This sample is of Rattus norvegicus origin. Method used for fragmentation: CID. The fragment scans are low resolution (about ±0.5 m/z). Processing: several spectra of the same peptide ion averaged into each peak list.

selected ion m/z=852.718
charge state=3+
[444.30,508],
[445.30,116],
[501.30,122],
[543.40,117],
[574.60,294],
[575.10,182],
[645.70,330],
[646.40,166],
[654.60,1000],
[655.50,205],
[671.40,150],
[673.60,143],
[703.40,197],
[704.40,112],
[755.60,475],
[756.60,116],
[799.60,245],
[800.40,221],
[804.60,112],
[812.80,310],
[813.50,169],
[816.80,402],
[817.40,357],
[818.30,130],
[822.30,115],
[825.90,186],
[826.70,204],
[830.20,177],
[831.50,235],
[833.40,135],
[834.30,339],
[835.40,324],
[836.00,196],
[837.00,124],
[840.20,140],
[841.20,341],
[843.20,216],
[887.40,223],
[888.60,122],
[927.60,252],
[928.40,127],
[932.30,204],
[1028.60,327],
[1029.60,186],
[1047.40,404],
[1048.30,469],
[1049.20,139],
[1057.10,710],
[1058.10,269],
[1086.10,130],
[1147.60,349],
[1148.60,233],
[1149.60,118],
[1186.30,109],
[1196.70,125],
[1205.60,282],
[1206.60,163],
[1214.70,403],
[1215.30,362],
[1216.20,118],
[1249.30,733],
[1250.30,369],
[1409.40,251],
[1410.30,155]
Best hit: KGSLDSDNDDSDC(+57.02)PYSEKVPSIK (prob. 99%)
Modifications: carbamidomethylation on C13
Calculated mass: 2555.1333 Da
Share of listed intensity explained: 48%
Cleavages seen: 14 of 22
Protein's organism: Rattus norvegicus
Labelled peaks: 444.30 -> y4, 445.30 -> y4 M+1, 501.30 -> b5, 543.40 -> y5, 654.60 -> y11 2+, 671.40 -> y6, 703.40 -> b7, 704.40 -> b7 M+1, 755.60 -> y13 2+, 812.80 -> y14 2+, 817.40 -> b8, 818.30 -> b8 M+1, 887.40 -> y8, 888.60 -> y8 M+1, 927.60 -> y16 2+, 932.30 -> b9, 1028.60 -> y18 2+, 1047.40 -> b10, 1057.10 -> b19 2+, 1086.10 -> y19 2+, 1147.60 -> y10, 1148.60 -> y10 M+1, 1186.30 -> y21 2+, 1196.70 -> b22-H2O 2+, 1205.60 -> b22 2+ or y22-H2O 2+, 1214.70 -> y22 2+, 1409.40 -> b13, 1410.30 -> b13 M+1